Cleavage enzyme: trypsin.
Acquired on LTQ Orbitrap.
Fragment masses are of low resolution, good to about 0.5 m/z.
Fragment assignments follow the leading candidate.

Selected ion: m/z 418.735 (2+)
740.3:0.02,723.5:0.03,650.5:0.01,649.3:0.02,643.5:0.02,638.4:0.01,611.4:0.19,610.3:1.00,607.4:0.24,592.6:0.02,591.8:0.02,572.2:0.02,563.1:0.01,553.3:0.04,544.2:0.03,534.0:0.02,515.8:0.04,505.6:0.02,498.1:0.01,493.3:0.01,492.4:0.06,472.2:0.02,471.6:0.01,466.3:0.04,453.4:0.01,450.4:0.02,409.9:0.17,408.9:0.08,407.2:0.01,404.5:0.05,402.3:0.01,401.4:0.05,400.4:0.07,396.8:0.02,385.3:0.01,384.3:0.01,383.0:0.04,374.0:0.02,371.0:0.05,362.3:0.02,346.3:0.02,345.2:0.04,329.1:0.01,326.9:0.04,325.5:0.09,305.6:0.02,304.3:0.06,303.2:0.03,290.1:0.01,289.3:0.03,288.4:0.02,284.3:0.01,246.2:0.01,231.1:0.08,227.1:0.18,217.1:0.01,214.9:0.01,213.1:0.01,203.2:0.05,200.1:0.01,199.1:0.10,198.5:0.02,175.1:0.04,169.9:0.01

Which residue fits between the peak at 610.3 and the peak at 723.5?
Gap 113.2: leucine or isoleucine (L/I), residue mass 113.1.

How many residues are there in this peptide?
8 residues.

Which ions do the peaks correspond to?
y6 at 610.3 | y6 iso1 at 611.4 | b2 at 227.1 | precursor-H2O^2 at 409.9 | a2 at 199.1 | y1 at 175.1 | y5 at 553.3 | y4 at 466.3 | y7 at 723.5 | y3 at 303.2

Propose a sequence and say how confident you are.
IIGSYGAR - 0.99

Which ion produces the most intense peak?
The signal at m/z 610.3 corresponds to y6, namely the last 6 residues (GSYGAR), charge 1+.